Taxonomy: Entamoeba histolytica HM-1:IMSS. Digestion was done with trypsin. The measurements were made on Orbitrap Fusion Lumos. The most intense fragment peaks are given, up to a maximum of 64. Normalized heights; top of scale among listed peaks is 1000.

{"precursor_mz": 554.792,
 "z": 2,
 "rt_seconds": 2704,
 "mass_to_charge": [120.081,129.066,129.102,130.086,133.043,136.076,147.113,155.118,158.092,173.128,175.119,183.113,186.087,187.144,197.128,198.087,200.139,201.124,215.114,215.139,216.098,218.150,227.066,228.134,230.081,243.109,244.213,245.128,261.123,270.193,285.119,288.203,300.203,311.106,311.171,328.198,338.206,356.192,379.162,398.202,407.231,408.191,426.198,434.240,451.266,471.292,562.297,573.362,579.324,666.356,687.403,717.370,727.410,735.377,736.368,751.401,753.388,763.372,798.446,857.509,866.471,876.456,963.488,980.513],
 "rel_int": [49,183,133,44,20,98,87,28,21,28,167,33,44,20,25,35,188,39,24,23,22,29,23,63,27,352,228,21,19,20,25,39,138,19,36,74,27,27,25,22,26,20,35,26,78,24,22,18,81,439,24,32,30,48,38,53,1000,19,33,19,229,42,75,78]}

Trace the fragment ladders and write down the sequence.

In neutral form, the 2+ precursor at m/z 554.792 has a mass of 1107.569 Da.

Start at 19.018 (water plus a proton) and follow the y series from the C-terminus:
y1 175.119: +156.101 = R
y2 288.203: +113.084 = L/I
y3 451.266: +163.063 = Y
y4 579.324: +128.058 = Q
y5 666.356: +87.032 = S
y6 753.388: +87.032 = S
y7 866.471: +113.083 = L/I
y8 980.513: +114.042 = N
What remains between the final y ion and the whole peptide (MH+)? 128.06 = a gap that could be Q, or A + G

In the b series, reading runs from the N-terminus and begins at a proton (1.007):
b 129.066: +128.059 = a gap that could be Q, or A + G
b 243.109: +114.043 = N
b 356.192: +113.083 = L/I

What the steps support is (128.059 Da)NLSSQYLR; they leave the rest open. L is written for L/I.

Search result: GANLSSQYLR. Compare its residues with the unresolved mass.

128.059 = GA (calculated 128.059)
Peptide mass: 1107.567 Da (calculated).

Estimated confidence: high
Fragment assignments: 129.066: b2, 136.076: imm(Y), 158.092: y1-NH3, 173.128: int LS-CO, 175.119: y1, 183.113: int LS-H2O, 186.087: int AN, 198.087: int SQ-H2O, 200.139: int NL-CO, 201.124: int LS, 215.114: a3, 216.098: int SQ, 228.134: int NL, 243.109: b3, 270.193: y2-H2O, 288.203: y2, 328.198: a4, 356.192: b4, 379.162: int SQY, 426.198: b5-NH3, 434.240: y3-NH3, 451.266: y3, 562.297: y4-NH3, 579.324: y4, 666.356: y5, 735.377: y6-H2O, 736.368: y6-NH3, 753.388: y6, 866.471: y7, 963.488: y8-NH3, 980.513: y8